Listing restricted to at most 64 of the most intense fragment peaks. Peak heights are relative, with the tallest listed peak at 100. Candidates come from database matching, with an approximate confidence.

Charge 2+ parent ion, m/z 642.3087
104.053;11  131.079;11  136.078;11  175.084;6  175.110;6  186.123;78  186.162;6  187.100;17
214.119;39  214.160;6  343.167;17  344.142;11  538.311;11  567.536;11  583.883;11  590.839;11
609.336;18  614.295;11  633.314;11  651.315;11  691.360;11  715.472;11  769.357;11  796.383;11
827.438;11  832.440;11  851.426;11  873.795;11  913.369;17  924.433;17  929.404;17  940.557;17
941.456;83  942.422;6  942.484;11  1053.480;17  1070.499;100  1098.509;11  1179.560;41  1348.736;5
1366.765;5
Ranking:
1) NVENSMAFMIK (highly likely, 90%)
Modifications: none
Calculated mass: 1282.6050 Da
Backbone bonds with an ion: 4 of 10
Measured neutral mass: 1282.603 Da
Stretches of unproven order: N1-V2, N4-M6, F8-K11
Assigned peaks: y(9) = 1070.499; y(8) = 941.456; a(2) = 186.123; b(2) = 214.119; y(5) = 609.336; y(9)-NH3 = 1053.480; b(3) = 343.167; y(8)-NH3 = 924.433; M immonium = 104.053; y(4) = 538.311; precursor-H2O²⁺ = 633.314

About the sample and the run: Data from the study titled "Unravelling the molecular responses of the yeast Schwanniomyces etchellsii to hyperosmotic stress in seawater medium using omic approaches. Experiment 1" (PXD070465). Sample conditions: organism: Schwanniomyces etchellsii; strain: CECT 11406; material: yeast cells. Protein cleavage by trypsin. Instrument of acquisition: TripleTOF 6600+.